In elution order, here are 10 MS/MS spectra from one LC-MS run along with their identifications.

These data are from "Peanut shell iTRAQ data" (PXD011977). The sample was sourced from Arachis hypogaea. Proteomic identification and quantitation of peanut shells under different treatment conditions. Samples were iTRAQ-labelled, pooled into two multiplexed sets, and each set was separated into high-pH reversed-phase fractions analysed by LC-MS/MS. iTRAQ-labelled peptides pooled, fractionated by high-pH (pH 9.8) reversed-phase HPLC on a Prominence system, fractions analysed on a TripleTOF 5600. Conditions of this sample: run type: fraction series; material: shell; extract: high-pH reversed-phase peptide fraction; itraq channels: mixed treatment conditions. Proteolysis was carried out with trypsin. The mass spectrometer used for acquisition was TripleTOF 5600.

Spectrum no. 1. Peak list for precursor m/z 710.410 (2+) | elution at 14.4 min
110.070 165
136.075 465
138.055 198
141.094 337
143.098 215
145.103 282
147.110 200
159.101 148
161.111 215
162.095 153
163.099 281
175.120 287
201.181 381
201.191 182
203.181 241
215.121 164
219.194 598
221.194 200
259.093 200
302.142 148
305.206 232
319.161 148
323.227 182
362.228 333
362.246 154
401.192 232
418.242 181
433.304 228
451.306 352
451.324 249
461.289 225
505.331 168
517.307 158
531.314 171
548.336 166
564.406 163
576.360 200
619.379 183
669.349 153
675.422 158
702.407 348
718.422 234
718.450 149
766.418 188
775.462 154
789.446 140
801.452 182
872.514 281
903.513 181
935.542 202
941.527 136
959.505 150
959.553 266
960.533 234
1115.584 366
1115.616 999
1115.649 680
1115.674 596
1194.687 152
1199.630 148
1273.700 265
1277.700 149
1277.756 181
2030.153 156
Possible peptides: {"[iTRAQ8plex]-GVSAVGQVVSGR": "99%"}
Molecular formula: C53[13C]7H106N19[15N]O19; Monoisotopic mass: 1418.8148 Da; Explained intensity: 16%; Backbone bonds with an ion: 8 of 11
Identified fragments: 175.120 y1 +R, 418.242 y4 +VSG, 517.307 y5 +V, 801.452 y8 +VGQ, 362.228 b1 +[iTRAQ8plex]-G, 548.336 b3 +VS, 619.379 b4 +A, 718.450 b5 +V, 775.462 b6 +G, 903.513 b7 +Q, 302.142 y3-NH3, 941.527 y10-H2O, 433.304 a2

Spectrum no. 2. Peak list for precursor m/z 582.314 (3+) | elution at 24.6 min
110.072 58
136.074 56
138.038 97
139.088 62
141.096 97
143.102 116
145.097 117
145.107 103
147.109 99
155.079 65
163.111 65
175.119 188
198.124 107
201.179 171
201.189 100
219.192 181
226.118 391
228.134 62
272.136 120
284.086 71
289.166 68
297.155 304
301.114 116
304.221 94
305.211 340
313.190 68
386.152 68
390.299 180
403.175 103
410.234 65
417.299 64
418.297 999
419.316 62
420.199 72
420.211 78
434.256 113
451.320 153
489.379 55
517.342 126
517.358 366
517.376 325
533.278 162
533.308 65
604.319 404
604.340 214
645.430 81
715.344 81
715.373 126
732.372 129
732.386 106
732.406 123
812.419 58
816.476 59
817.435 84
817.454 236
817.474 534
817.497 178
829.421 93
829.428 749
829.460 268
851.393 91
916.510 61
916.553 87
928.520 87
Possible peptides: {"[iTRAQ8plex]-IVQGDVPQALMNR": "99%"}
Molecular formula: C68[13C]7H129N22[15N]O22S; Monoisotopic mass: 1743.9608 Da; Explained intensity: 58%; Backbone bonds with an ion: 11 of 12
Identified fragments: 175.119 y1 +R, 289.166 y2 +N, 420.199 y3 +M, 533.278 y4 +L, 604.319 y5 +A, 732.386 y6 +Q, 829.428 y7 +P, 928.520 y8 +V, 418.297 b1 +[iTRAQ8plex]-I, 517.358 b2 +V, 645.430 b3 +Q, 817.474 b5 +GD, 916.553 b6 +V, 272.136 y2-NH3, 403.175 y3-NH3, 715.344 y6-NH3, 812.419 y7-NH3, 390.299 a1, 489.379 a2, 198.124 internal-PQ-CO, 226.118 internal-PQ, 228.134 internal-VQ, 297.155 internal-PQA, 301.114 internal-QGD, 313.190 internal-QAL, 305.211 intact tag

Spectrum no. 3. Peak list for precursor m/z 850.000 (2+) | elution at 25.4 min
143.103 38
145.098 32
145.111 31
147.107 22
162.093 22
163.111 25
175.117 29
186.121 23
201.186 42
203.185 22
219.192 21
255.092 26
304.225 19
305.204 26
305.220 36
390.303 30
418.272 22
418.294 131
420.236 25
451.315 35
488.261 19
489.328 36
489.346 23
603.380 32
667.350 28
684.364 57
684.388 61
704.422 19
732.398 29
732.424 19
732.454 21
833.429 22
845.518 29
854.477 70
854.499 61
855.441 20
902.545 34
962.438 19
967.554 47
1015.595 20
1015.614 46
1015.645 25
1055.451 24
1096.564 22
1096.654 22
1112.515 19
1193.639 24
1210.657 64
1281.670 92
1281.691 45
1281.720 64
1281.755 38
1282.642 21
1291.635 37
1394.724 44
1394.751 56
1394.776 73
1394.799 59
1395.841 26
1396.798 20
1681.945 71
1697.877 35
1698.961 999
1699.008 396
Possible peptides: {"[iTRAQ8plex]-IANEIGLPVGQQR": "99%"}
Molecular formula: C67[13C]7H127N22[15N]O22; Monoisotopic mass: 1697.9731 Da; Explained intensity: 21%; Backbone bonds with an ion: 9 of 12
Identified fragments: 175.117 y1 +R, 488.261 y4 +GQQ, 684.388 y6 +PV, 854.477 y8 +GL, 967.554 y9 +I, 1210.657 y11 +NE, 1281.691 y12 +A, 418.294 b1 +[iTRAQ8plex]-I, 489.328 b2 +A, 603.380 b3 +N, 732.424 b4 +E, 845.518 b5 +I, 1015.614 b7 +GL, 1396.798 b11, 667.350 y6-NH3, 1193.639 y11-NH3, 390.303 a1, 704.422 a4

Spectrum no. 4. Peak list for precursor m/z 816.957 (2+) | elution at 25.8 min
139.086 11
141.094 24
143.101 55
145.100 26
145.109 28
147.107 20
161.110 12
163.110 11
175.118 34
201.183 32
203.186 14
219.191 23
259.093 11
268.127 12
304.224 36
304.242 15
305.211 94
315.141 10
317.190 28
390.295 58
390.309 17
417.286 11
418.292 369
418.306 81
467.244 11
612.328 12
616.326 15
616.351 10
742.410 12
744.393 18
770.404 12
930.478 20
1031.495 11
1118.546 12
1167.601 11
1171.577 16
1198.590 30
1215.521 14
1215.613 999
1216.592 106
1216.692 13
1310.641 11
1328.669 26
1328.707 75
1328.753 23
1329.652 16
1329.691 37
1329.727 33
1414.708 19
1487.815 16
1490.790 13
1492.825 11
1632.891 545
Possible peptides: {"[iTRAQ8plex]-IPSTWQGIEAAR": "99%"}
Molecular formula: C66[13C]7H117N20[15N]O21; Monoisotopic mass: 1631.8938 Da; Explained intensity: 70%; Backbone bonds with an ion: 7 of 11
Identified fragments: 175.118 y1 +R, 317.190 y3 +AA, 616.351 y6 +GIE, 744.393 y7 +Q, 930.478 y8 +W, 1118.546 y10 +ST, 1215.613 y11 +P, 418.292 b1 +[iTRAQ8plex]-I, 1198.590 y11-NH3, 390.295 a1, 1632.891 parent, 315.141 internal-WQ, 305.211 intact tag

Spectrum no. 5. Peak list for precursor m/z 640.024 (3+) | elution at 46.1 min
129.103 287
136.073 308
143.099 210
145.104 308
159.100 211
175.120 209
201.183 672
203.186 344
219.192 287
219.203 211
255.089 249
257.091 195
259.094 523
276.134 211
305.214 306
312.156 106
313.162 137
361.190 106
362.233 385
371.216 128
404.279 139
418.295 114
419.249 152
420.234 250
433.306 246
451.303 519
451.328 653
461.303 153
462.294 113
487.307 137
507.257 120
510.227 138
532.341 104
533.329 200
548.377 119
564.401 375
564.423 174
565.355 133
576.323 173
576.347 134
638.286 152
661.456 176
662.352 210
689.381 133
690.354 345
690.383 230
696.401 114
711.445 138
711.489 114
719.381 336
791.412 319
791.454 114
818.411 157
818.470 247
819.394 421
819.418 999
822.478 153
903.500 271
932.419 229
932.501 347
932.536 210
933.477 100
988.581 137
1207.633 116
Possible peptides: {"[iTRAQ8plex]-GVDNELFQFLK[iTRAQ8plex]": "99%"}
Molecular formula: C75[13C]14H140N20[15N]2O24; Monoisotopic mass: 1917.0821 Da; Explained intensity: 22%; Backbone bonds with an ion: 8 of 10
Identified fragments: 564.401 y2 +LK[iTRAQ8plex], 362.233 b1 +[iTRAQ8plex]-G, 461.303 b2 +V, 576.323 b3 +D, 690.383 b4 +N, 819.418 b5 +E, 932.501 b6 +L, 1207.633 b8 +FQ, 433.306 a2, 305.214 intact tag

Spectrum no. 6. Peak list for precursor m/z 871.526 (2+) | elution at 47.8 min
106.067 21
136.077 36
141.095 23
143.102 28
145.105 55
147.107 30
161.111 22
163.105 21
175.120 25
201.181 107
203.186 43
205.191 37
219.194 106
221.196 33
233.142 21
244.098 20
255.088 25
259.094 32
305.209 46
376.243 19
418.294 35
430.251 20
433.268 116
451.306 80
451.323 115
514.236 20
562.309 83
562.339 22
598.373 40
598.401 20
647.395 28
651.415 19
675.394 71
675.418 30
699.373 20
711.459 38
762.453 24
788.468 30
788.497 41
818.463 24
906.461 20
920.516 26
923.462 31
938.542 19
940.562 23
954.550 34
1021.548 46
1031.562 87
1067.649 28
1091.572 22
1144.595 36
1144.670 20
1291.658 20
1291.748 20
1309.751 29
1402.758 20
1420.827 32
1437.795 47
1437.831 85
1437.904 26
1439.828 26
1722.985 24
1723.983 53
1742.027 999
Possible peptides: {"[iTRAQ8plex]-QELIQDLFK[iTRAQ8plex]": "99%"}
Molecular formula: C66[13C]14H132N18[15N]2O22; Monoisotopic mass: 1741.0235 Da; Explained intensity: 53%; Backbone bonds with an ion: 7 of 8
Identified fragments: 451.323 y1 +K[iTRAQ8plex], 598.373 y2 +F, 711.459 y3 +L, 954.550 y5 +QD, 1067.649 y6 +I, 1309.751 y8 +EL, 433.268 b1 +[iTRAQ8plex]-Q, 562.309 b2 +E, 675.394 b3 +L, 788.468 b4 +I, 1031.562 b6 +QD, 1144.670 b7 +L, 1291.748 y8-H2O, 647.395 a3, 1742.027 parent, 305.209 intact tag

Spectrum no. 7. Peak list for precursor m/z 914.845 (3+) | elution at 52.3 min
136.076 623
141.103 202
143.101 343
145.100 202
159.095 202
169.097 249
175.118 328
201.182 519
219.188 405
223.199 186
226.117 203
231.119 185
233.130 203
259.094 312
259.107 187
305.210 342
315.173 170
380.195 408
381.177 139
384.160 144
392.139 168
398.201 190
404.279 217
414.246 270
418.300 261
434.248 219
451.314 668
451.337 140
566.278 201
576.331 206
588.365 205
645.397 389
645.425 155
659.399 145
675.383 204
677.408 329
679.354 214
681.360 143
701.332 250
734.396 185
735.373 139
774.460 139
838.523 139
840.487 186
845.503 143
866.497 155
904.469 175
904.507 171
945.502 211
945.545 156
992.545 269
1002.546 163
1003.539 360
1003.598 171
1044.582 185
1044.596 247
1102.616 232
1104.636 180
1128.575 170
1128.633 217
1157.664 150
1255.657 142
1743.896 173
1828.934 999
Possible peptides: {"[iTRAQ8plex]-EAATGLGVVYATEALFAEHGK[iTRAQ8plex]": "90%"}
Molecular formula: C110[13C]14H196N30[15N]2O37; Monoisotopic mass: 2741.4850 Da; Explained intensity: 21%; Backbone bonds with an ion: 7 of 20; From protein: Glutamate dehydrogenase (Ahy_B01g053515, A0A445ARZ8)
Identified fragments: 451.314 y1 +K[iTRAQ8plex], 645.397 y3 +HG, 992.545 y6 +FAE, 434.248 b1 +[iTRAQ8plex]-E, 576.331 b3 +AA, 734.396 b5 +TG, 904.507 b7 +LG, 414.246 y5-H2O 2+, 136.076 Imm-Y, 305.210 intact tag

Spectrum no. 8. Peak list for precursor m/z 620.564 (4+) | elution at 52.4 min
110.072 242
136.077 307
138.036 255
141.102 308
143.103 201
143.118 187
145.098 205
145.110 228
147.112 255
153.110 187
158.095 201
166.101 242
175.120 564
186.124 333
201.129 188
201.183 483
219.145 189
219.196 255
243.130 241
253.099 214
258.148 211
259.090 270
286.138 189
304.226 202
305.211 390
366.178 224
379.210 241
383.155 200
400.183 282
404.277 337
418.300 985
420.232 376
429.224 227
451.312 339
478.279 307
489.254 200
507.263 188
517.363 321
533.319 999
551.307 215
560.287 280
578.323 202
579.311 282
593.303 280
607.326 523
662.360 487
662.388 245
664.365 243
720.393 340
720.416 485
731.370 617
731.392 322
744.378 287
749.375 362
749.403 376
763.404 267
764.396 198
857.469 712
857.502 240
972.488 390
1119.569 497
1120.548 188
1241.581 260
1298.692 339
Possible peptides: {"[iTRAQ8plex]-VITDHGEELMADTVLFATGR": "90%"}
Molecular formula: C101[13C]7H175N28[15N]O35S; Monoisotopic mass: 2478.2731 Da; Explained intensity: 14%; Backbone bonds with an ion: 6 of 19
Identified fragments: 175.120 y1 +R, 664.365 y6, 404.277 b1 +[iTRAQ8plex]-V, 517.363 b2 +I, 593.303 b8 2+, 1298.692 b9 +L, 158.095 y1-NH3, 110.072 Imm-H, 305.211 intact tag

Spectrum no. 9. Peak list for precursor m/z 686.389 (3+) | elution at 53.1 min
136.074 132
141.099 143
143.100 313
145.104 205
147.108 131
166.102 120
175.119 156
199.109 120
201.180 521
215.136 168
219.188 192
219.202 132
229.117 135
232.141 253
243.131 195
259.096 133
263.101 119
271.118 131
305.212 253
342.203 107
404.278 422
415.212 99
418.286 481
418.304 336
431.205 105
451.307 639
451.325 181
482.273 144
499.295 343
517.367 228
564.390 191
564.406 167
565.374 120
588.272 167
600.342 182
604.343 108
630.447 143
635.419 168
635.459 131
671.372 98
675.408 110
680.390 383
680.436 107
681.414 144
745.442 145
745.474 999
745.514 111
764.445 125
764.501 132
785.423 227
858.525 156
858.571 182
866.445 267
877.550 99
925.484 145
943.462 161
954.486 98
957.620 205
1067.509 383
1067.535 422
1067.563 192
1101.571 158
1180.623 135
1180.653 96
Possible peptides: {"[iTRAQ8plex]-LFDADSNILEALK[iTRAQ8plex]": "99%"}
Molecular formula: C79[13C]14H153N21[15N]2O28; Monoisotopic mass: 2056.1666 Da; Explained intensity: 19%; Backbone bonds with an ion: 9 of 12
Identified fragments: 451.325 y1 +K[iTRAQ8plex], 564.406 y2 +L, 764.501 y4 +EA, 877.550 y5 +L, 418.304 b1 +[iTRAQ8plex]-L, 565.374 b2 +F, 680.390 b3 +D, 866.445 b5 +AD, 1067.535 b7 +SN, 1180.623 b8 +I, 305.212 intact tag

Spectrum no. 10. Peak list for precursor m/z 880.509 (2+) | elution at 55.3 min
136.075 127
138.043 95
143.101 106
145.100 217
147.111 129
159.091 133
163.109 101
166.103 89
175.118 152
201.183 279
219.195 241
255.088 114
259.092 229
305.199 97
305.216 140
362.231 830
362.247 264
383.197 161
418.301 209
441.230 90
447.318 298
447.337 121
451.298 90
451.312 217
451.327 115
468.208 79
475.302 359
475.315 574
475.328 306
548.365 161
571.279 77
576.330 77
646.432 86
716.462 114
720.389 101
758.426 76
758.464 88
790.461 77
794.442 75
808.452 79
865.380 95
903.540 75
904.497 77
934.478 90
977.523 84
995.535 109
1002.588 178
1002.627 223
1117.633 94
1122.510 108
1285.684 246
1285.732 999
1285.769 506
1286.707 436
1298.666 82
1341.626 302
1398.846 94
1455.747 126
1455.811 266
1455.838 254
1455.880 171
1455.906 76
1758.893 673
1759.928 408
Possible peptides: {"[iTRAQ8plex]-GIPADVLINAFGLR": "99%"}
Molecular formula: C74[13C]7H134N21[15N]O21; Monoisotopic mass: 1759.0299 Da; Explained intensity: 29%; Backbone bonds with an ion: 7 of 13; From protein: Cupin type-1 domain-containing protein (Ahy_B02g058604, A0A445AEY9)
Identified fragments: 175.118 y1 +R, 790.461 y7, 903.540 y8 +L, 1002.627 y9 +V, 1117.633 y10 +D, 1285.732 y12 +PA, 362.231 b1 +[iTRAQ8plex]-G, 475.315 b2 +I, 758.426 b5 +PAD, 1455.811 b12-NH3, 447.318 a2